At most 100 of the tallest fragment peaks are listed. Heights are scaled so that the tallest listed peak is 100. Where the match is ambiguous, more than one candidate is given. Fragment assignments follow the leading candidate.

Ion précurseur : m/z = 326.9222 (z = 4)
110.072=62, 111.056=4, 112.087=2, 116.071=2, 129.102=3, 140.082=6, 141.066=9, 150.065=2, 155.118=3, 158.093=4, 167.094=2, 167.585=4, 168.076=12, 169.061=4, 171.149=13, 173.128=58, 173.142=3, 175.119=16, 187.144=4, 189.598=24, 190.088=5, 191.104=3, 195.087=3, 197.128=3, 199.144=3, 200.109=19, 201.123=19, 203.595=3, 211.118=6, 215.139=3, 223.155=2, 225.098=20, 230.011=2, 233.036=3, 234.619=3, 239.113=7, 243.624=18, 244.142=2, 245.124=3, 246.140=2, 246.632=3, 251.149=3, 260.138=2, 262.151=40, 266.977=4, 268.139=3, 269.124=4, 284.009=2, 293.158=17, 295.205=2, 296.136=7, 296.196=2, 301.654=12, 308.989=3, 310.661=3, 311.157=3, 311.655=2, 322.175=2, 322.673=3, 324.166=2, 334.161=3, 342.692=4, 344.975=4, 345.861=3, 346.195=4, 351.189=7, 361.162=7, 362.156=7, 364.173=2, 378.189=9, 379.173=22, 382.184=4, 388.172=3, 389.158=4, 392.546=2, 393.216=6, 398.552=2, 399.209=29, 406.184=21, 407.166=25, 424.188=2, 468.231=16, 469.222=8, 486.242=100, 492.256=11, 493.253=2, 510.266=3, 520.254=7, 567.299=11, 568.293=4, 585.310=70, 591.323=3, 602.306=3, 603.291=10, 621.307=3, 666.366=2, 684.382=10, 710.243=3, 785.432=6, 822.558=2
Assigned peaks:
175.119,y1 +R
262.151,y2 +S
399.209,y3 +H
200.109,y3^2
486.242,y4 +S
243.624,y4^2
585.310,y5 +V
293.158,y5^2
684.382,y6 +V
342.692,y6^2
785.432,y7 +T
393.216,y7^2
345.861,y9^3 +HI
398.552,y11^3 +GT
169.061,b2 +(pyro)-QG
407.166,b4 +TH
520.254,b5 +I
158.093,y1-17
244.142,y2-18
245.124,y2-17
382.184,y3-17
191.104,y3-18^2
468.231,y4-18
234.619,y4-18^2
567.299,y5-18
666.366,y6-18
389.158,b4-18
603.291,b6-18
141.066,a2
379.173,a4
492.256,a5
171.149,int. VV-28
173.128,int. TV-28
187.144,int. IT-28
197.128,int. IT-18
199.144,int. VV
201.123,int. TV
211.118,int. TH-28
215.139,int. IT
223.155,int. HI-28
225.098,int. SH
239.113,int. TH
251.149,int. HI
296.136,int. GTH
324.166,int. VSH
110.072,Imm-H
112.087,Imm-R-17
346.195,y9^3 iso1
Matches: {"(pyro)-QGTHITVVSHSR": "99%"}
Formula: C55H89N19O18; Calculated monoisotopic mass: 1303.6633 Da; Explained intensity: 75%; Backbone bonds with an ion: 11 of 11; Protein: Pyruvate dehydrogenase E1 component subunit beta, mitochondrial (PDHB, P11177); Location: 233-244; Organism: Homo sapiens; Order taken from the database: none

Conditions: Organism: Homo sapiens. The digestion used trypsin. Acquired with HCD fragmentation.